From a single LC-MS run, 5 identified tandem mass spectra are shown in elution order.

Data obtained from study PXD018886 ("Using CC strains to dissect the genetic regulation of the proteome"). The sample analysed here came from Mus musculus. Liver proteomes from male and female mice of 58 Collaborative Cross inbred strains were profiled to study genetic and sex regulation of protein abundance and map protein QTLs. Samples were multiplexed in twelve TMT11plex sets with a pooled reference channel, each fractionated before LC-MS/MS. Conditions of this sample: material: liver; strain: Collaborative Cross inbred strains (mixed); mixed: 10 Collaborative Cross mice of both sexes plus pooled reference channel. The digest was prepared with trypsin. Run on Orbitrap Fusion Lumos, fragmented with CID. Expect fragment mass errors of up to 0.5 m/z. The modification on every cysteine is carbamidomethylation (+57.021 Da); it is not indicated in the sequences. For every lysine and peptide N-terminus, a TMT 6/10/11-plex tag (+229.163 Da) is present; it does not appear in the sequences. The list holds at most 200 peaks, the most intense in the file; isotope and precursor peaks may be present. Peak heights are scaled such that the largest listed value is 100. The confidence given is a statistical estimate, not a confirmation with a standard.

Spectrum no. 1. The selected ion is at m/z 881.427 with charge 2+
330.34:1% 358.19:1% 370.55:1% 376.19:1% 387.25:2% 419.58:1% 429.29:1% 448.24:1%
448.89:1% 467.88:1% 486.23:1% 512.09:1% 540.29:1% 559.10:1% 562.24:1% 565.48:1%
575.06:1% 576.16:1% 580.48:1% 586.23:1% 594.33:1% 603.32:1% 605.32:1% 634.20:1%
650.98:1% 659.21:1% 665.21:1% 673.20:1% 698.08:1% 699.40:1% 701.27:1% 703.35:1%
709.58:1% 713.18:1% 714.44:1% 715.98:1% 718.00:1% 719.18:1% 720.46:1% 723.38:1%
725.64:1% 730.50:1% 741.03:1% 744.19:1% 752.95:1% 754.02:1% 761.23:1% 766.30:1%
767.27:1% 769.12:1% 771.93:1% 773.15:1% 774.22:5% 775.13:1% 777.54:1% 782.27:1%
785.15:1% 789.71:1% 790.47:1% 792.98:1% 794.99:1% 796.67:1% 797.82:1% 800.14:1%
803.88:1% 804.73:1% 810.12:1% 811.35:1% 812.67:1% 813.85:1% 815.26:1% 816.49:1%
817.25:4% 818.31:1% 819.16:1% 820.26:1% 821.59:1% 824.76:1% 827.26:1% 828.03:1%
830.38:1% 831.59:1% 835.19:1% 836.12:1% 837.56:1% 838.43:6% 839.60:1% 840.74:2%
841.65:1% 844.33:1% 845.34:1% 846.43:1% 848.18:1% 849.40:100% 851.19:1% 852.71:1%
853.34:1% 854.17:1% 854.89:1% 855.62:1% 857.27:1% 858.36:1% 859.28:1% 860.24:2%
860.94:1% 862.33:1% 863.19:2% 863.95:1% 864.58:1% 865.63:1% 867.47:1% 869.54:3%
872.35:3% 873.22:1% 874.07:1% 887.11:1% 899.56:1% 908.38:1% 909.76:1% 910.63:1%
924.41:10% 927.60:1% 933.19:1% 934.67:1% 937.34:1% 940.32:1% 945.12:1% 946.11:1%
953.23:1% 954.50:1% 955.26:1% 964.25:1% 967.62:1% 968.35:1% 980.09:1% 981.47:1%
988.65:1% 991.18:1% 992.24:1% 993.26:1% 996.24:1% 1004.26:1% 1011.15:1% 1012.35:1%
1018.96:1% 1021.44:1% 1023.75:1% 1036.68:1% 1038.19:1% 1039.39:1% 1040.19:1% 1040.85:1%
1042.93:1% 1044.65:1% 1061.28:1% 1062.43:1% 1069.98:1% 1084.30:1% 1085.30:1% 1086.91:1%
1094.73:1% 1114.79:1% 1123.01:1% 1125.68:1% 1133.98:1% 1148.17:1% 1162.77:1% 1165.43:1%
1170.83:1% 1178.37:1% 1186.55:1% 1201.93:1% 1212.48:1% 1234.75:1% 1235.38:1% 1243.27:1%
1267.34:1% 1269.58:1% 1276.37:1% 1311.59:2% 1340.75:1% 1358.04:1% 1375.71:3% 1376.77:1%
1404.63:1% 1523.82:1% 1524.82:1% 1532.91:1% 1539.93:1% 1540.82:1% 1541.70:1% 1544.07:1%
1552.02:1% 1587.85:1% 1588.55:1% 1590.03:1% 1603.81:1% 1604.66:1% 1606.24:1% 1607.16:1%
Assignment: QAM[+15.9949]FDYFQVPDR - 0.90
Explained peaks:
b5	838.43
b5 M+1	839.60
p-H2O++	872.35
y7	924.41
b9	1375.71
b9 M+1	1376.77

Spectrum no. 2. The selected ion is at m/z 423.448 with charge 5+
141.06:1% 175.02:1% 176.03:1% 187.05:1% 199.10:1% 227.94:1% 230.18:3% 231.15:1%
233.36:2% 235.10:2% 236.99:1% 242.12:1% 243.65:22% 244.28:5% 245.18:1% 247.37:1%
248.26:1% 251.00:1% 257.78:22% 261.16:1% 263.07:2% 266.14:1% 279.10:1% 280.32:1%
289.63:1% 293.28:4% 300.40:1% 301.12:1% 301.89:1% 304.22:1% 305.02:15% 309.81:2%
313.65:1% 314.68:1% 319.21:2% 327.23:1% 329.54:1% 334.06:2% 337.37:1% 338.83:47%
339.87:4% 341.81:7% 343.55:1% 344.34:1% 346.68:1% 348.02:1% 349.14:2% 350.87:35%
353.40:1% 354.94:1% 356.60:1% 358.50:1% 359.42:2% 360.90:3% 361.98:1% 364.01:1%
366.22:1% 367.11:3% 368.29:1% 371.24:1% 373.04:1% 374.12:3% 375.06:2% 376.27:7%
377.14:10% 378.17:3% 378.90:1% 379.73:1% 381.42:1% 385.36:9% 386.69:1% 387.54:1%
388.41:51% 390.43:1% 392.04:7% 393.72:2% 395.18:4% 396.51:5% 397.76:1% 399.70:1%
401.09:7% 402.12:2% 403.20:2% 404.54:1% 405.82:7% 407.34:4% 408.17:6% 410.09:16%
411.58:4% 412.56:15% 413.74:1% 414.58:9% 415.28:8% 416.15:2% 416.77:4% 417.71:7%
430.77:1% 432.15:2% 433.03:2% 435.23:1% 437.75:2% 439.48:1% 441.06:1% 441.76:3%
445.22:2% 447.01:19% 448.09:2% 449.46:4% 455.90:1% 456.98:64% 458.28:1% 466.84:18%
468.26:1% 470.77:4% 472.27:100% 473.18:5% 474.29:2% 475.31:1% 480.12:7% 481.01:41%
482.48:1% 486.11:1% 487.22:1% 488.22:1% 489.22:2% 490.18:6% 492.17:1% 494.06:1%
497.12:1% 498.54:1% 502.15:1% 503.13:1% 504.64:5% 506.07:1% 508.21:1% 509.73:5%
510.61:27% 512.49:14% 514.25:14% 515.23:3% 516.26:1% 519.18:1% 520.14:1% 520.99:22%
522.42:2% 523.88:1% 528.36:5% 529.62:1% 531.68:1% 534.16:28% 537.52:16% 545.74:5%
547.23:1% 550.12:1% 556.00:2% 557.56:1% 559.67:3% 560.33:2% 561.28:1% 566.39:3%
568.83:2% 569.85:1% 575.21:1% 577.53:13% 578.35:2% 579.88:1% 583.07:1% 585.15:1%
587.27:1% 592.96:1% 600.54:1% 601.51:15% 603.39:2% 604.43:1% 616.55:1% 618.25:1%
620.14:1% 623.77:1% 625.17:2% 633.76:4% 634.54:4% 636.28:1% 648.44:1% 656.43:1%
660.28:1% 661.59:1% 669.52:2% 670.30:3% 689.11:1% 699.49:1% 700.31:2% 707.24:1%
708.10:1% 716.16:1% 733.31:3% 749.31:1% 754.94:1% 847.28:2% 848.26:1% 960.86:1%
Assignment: FHADFLLQHVKGSR - 0.99
Explained peaks:
b2++	257.78
y3	319.21
y4++	338.83
b4++	350.87
b1	377.14
b1 M+1	378.17
y8+++	385.36
y5++	388.41
b9+++	447.01
y6++	456.98
y10+++	472.27
b6++	481.01
y11+++	510.61
b2	514.25
b2 M+1	515.23
y7++	520.99
y12+++	534.16
b7++	537.52
y8++	577.53
b8++	601.51
b4	700.31

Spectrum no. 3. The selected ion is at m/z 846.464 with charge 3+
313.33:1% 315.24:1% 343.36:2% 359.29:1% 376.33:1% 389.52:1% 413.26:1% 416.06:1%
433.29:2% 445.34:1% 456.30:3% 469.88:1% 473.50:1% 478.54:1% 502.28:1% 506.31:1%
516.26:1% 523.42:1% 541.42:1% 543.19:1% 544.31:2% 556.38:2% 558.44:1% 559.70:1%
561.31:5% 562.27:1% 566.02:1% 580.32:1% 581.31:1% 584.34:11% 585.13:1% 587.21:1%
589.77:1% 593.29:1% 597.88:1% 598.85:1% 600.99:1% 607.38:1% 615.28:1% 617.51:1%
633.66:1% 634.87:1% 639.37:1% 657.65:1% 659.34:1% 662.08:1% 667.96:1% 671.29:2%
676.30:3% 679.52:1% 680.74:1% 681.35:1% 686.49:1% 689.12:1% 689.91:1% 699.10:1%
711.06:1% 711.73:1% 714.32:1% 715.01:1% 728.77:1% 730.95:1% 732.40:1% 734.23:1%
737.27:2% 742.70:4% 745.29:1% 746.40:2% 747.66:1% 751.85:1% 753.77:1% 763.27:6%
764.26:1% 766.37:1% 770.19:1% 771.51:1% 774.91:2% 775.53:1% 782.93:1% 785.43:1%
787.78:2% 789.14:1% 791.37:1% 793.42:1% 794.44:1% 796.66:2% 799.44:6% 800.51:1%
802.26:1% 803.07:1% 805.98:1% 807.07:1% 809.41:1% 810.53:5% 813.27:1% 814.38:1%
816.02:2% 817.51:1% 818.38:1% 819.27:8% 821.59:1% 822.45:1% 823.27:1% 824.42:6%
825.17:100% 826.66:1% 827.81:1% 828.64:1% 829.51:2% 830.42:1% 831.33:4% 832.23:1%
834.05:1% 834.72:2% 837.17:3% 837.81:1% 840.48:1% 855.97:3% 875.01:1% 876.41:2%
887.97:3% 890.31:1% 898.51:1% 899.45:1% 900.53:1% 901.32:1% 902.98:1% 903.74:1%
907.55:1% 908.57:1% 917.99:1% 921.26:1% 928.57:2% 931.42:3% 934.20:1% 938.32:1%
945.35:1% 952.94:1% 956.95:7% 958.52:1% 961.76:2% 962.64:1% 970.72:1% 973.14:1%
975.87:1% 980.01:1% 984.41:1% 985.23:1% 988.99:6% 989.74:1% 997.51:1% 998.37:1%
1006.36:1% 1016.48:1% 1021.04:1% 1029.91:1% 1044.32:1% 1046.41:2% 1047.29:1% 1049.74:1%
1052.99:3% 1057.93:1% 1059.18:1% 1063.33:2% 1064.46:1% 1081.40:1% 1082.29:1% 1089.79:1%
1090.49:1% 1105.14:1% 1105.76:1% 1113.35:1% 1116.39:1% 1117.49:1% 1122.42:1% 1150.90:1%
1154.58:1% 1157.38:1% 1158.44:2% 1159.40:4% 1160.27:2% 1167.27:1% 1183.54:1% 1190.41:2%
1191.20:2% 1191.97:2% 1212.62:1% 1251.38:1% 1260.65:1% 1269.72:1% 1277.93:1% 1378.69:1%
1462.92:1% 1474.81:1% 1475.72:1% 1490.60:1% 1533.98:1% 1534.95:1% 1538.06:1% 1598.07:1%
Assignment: EFSGRPQM[+15.9949]VTLGLLSDQGK - 0.99
Explained peaks:
y2	433.29
y3-NH3	544.31
y3	561.31
y3 M+1	562.27
y4	676.30
y5	763.27
y5 M+1	764.26
b13++	831.33
y6	876.41
b14++	887.97
b15++	931.42
b16++	988.99
y8	1046.41
y8 M+1	1047.29
b17++	1052.99
y9	1159.40
y9 M+1	1160.27

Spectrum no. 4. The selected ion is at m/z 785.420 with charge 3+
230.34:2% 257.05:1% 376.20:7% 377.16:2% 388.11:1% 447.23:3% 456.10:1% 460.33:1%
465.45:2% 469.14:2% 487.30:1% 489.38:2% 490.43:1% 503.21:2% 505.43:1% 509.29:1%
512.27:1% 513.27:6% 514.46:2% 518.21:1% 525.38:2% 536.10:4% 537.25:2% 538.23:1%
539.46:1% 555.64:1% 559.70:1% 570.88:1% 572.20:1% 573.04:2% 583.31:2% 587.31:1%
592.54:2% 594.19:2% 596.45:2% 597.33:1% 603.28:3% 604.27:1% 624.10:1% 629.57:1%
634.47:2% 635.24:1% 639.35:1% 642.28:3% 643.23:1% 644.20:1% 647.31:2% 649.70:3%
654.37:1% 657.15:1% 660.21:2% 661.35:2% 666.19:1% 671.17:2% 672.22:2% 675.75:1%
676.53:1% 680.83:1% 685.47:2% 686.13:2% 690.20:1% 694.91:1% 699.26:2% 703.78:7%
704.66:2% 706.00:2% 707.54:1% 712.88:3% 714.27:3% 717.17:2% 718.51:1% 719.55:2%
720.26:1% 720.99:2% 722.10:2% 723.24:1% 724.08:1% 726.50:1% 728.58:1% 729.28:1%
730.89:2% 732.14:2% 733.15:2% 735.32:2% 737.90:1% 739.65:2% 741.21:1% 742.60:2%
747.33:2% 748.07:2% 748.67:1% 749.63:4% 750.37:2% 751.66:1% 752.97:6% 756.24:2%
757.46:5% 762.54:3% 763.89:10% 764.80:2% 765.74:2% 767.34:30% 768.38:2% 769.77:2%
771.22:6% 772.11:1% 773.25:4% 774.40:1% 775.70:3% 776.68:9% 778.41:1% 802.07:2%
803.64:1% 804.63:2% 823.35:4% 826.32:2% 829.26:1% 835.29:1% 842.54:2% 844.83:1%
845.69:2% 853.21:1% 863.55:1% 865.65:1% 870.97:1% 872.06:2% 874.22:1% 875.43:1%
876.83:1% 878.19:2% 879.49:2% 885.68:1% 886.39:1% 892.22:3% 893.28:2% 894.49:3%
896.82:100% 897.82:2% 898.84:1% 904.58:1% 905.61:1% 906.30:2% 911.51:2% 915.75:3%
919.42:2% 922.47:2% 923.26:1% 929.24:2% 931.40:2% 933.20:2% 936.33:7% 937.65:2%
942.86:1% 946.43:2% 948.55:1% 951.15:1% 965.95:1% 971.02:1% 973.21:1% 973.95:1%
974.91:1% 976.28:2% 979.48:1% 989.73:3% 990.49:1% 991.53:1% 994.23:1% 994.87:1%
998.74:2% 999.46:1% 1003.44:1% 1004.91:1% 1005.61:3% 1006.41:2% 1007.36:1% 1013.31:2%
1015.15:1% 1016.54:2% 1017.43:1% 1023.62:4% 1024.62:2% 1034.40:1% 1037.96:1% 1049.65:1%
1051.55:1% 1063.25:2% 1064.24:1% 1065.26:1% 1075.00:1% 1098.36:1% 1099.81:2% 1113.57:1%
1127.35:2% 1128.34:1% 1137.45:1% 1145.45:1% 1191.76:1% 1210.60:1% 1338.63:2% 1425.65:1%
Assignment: FLLGYLSWESSAEEHK - 0.99
Explained peaks:
y1	376.20
y2	513.27
y2 M+1	514.46
b3	603.28
b3 M+1	604.27
y4	771.22
y4 M+1	772.11
b5	823.35
y7	1016.54
y7 M+1	1017.43
b7	1023.62
b7 M+1	1024.62

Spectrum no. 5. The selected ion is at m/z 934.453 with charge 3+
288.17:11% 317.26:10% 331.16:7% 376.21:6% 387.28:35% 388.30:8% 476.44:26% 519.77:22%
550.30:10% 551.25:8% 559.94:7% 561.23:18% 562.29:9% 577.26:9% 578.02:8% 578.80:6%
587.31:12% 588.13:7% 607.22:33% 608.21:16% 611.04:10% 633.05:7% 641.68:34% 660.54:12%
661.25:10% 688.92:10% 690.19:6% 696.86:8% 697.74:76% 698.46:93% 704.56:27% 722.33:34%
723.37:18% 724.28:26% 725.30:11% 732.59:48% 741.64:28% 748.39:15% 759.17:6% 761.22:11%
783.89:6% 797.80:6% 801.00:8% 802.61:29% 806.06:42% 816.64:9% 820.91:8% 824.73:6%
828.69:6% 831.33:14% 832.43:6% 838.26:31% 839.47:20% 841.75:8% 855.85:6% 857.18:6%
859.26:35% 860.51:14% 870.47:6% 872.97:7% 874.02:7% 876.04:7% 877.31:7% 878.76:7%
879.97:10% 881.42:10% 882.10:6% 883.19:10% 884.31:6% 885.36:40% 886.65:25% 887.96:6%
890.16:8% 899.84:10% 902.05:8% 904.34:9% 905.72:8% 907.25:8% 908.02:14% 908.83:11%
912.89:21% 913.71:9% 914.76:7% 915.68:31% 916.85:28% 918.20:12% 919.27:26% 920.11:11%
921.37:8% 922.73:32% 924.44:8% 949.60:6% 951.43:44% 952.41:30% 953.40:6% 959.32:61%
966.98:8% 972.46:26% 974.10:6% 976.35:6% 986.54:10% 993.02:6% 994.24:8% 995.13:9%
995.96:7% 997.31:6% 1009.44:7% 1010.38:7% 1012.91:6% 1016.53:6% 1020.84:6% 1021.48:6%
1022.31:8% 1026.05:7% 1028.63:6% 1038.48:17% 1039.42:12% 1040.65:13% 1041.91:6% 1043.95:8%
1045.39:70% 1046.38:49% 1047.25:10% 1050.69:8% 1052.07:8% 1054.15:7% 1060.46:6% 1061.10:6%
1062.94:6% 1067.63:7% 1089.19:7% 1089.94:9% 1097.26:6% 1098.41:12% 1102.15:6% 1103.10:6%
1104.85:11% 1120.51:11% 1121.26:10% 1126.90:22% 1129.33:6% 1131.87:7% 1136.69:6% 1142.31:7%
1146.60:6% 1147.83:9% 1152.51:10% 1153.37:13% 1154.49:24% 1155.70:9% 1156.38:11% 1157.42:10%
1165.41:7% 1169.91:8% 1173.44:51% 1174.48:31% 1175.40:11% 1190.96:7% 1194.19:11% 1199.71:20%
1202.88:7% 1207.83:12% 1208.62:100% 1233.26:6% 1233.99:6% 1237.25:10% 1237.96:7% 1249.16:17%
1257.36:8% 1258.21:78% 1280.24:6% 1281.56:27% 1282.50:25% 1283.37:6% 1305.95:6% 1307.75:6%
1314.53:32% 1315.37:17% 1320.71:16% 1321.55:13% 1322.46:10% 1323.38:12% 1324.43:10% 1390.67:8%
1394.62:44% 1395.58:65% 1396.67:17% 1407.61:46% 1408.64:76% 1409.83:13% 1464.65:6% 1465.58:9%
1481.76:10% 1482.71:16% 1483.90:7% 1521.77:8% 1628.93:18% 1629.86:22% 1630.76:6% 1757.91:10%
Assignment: SPFYNLSDQISFQCYDGYVLR - 0.99
Explained peaks:
y2	288.17
b1	317.26
y3	387.28
y3 M+1	388.30
y4	550.30
b3	561.23
b3 M+1	562.29
y9++	587.31
y5	607.22
y5 M+1	608.21
y10++	661.25
b10-H2O++	688.92
b10++	697.74
y11++	704.56
y6	722.33
y6 M+1	723.37
b4	724.28
b4 M+1	725.30
b12-H2O++	806.06
b5	838.26
y7	885.36
b6	951.43
b6 M+1	952.41
b14++	959.32
b7-NH3	1021.48
b7	1038.48
b15++	1040.65
y8	1045.39
y8 M+1	1046.38
b16++	1098.41
y18++	1121.26
b17++	1126.90
y9	1173.44
y9 M+1	1174.48
b9	1281.56
b9 M+1	1282.50
b20++	1314.53
b10	1394.62
y11	1407.61
b11-NH3	1464.65
b11	1481.76